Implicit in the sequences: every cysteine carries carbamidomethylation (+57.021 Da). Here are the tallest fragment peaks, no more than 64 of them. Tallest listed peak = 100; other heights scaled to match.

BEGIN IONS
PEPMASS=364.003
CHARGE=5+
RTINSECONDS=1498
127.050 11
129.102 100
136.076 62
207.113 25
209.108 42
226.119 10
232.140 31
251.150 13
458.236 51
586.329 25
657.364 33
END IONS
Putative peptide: VGNKYSFLLHAKPEGR [probable, 90%]
PTMs: none
Share of listed intensity explained: 78%
Backbone bonds with an ion: 4 of 15
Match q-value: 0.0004
Source protein: Scol-DUF3472 (A0A646QFL5)
Protein positions: 284-299
Neutral mass: 1814.979 Da
Peak labels: 129.10 a2 | 136.08 immonium Y | 232.14 y2 | 251.15 internal-LH | 458.24 y4 | 586.33 y5 | 657.36 y6

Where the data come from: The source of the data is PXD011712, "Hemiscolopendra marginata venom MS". The sample was prepared from Hemiscolopendra marginata. Sample conditions: material: whole venom; treatment: spiked with E. coli protein standards. Protease used: trypsin. MS/MS acquired on Q Exactive.